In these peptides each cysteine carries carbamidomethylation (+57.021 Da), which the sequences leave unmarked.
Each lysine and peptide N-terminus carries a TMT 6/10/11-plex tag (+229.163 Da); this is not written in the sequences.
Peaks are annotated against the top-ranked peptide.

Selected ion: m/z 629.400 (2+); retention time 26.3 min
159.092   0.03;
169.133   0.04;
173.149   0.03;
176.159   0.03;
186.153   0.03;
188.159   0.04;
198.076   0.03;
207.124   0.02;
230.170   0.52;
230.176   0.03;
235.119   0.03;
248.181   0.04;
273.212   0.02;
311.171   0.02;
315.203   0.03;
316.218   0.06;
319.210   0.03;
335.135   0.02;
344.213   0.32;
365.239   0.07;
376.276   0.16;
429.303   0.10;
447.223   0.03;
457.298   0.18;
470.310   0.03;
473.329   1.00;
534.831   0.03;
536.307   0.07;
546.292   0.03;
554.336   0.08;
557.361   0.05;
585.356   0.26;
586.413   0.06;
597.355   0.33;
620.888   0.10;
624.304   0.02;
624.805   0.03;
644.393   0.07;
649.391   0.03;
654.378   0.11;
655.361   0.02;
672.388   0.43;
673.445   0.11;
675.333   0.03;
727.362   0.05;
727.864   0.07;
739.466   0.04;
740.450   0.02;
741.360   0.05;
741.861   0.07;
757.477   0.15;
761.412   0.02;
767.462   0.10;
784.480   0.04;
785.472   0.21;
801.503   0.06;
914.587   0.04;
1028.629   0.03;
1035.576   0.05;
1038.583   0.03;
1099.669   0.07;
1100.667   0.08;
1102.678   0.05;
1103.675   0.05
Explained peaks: 376.276 y1, 473.329 y2, 586.413 y3, 673.445 y4, 801.503 y5, 914.587 y6, 344.213 b1, 457.298 b2, 585.356 b3, 672.388 b4, 785.472 b5, 784.480 y5-NH3, 654.378 b4-H2O, 655.361 b4-NH3, 767.462 b5-H2O, 316.218 a1, 429.303 a2, 557.361 a3, 644.393 a4, 757.477 a5, 620.888 precursor-NH3^2, 230.170 whole tag
Best hit: NLQSIPK
Chance of being right: 0.99
Mods: only the fixed ones
Elemental formula: C51[13C]8H102N12[15N]2O15
Monoisotopic mass: 1256.7858 Da
Bond coverage: 6 of 6
Order not fixed by the main ion series: none

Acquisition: The sample under study is from Rattus norvegicus. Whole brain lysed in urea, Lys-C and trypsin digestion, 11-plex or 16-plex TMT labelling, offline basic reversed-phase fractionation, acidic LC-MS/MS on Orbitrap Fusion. Experimental condition: material: whole brain. Peptides were generated by digestion with trypsin. Data were collected with HCD fragmentation on Orbitrap Fusion.